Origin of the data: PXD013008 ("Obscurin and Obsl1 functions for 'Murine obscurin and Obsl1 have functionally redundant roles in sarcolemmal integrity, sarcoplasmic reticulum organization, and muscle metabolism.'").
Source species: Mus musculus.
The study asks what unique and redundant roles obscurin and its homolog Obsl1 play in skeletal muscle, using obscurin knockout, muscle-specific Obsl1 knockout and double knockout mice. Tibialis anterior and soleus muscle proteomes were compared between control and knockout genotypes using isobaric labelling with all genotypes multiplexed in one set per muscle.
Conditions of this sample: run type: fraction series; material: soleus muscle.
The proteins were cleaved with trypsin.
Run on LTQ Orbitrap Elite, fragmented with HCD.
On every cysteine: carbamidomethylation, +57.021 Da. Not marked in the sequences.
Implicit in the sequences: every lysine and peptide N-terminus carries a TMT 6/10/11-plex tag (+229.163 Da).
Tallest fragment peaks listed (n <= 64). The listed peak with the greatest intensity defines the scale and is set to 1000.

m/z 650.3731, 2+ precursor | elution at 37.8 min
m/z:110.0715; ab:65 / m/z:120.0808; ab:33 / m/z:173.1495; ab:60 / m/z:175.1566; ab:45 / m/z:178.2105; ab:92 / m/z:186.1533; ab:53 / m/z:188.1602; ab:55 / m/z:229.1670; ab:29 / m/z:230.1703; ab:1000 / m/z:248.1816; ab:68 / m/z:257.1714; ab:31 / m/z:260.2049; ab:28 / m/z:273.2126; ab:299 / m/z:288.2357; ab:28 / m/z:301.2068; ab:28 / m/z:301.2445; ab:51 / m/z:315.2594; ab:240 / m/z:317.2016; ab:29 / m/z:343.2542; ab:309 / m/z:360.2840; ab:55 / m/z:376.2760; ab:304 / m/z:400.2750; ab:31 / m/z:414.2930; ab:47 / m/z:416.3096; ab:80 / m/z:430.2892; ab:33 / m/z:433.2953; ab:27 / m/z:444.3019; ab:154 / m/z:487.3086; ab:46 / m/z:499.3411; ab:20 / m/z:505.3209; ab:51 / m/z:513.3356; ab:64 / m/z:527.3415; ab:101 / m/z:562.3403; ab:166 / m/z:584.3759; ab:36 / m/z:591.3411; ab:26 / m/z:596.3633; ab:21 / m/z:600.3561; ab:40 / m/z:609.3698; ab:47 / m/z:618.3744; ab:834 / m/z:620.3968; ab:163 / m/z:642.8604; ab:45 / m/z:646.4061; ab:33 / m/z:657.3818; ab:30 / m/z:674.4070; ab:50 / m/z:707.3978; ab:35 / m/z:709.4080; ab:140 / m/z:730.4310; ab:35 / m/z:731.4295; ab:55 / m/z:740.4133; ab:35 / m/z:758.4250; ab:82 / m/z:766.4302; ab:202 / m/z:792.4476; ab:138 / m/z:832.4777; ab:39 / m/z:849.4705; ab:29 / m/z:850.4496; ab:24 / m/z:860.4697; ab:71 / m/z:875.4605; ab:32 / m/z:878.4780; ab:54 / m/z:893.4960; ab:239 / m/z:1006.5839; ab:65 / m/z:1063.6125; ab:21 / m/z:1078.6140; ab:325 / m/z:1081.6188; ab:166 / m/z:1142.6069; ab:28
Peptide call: LTM[Oxidation]FGEK (confidence 99%)
Chemical formula: C53[13C]8H100N10[15N]2O16S; Calculated mass: 1298.7310 Da; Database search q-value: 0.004; Observed mass: 1298.732 Da; Cleavage: one end was not made by the enzyme
Labelled peaks:
- 376.2760: y1 +K
- 505.3209: y2 +E
- 562.3403: y3 +G
- 709.4080: y4 +F
- 343.2542: b1 +L
- 444.3019: b2 +T
- 591.3411: b3 +M[Oxidation]
- 487.3086: y2-H2O
- 792.4476: y5-CH4SO
- 893.4960: y6-CH4SO
- 527.3415: b3-CH4SO
- 674.4070: b4-CH4SO
- 731.4295: b5-CH4SO
- 860.4697: b6-CH4SO
- 315.2594: a1
- 416.3096: a2
- 618.3744: prec-CH4SO^2
- 120.0808: imm(F)
- 230.1703: intact tag